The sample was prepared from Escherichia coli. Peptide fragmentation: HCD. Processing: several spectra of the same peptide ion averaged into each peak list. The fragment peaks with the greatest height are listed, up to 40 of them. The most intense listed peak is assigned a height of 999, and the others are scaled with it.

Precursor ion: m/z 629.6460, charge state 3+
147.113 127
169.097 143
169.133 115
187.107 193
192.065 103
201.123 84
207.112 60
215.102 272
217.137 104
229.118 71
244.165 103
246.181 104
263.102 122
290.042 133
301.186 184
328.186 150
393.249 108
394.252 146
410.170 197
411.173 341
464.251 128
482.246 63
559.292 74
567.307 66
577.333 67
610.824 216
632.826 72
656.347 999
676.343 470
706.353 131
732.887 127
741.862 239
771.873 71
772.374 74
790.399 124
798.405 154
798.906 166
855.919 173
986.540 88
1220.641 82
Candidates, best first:
#1 KVDLMS[Phospho]FSGHKIYGPK | high, 90%
PTMs: phosphorylation on S6; Chemical formula: C83H132N21O25PS; Monoisotopic mass: 1885.9162 Da; Matched intensity: 30%; From protein: Cysteine desulfurase IscS (iscS, P0A6B7); Position in protein: 196-211; Residues the ladder does not order: K1-S6, S8-K11
Interpreted peaks: 147.113 y1, 244.165 y2, 301.186 y3, 328.186 int. VDL, 464.251 y4, 567.307 y10 2+, 577.333 y5, 656.347 b6-H3PO4, 986.540 y9